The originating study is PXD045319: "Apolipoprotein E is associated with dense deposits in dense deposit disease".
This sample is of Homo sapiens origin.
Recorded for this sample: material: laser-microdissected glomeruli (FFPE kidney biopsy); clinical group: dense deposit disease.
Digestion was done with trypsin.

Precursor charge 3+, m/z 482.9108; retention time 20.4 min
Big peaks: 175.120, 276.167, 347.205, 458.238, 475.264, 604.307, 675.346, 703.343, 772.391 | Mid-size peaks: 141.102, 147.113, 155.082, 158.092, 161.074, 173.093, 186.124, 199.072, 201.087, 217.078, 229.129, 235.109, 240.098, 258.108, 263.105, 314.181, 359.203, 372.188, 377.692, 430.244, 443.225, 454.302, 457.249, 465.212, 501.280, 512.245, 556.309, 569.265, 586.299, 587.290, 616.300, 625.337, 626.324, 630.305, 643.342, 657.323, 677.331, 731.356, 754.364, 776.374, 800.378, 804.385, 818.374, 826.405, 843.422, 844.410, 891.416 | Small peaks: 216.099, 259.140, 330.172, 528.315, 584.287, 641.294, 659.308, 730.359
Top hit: [Carbamidomethyl]-KQELSEAEQATR (prob. 75%); or K[Carbamidomethyl]QELSEAEQATR (prob. 10%)
The peaks do not settle the modification site.
Explained peaks, taking the likeliest candidate:
175.120  y1
276.167  y2
347.205  y3
475.264  y4
604.307  y5
675.346  y6
804.385  y7
891.416  y8
186.124  b1
314.181  b2
443.225  b3
556.309  b4
643.342  b5
772.391  b6
843.422  b7
158.092  y1-NH3
259.140  y2-NH3
457.249  y4-H2O
458.238  y4-NH3
229.129  y4-H2O++
586.299  y5-H2O
625.337  b5-H2O
377.692  b6-H2O++
528.315  a4
155.082  int(AT-H2O)
173.093  int(AT)
201.087  int(EA)
240.098  int(QE-H2O)
258.108  int(QE)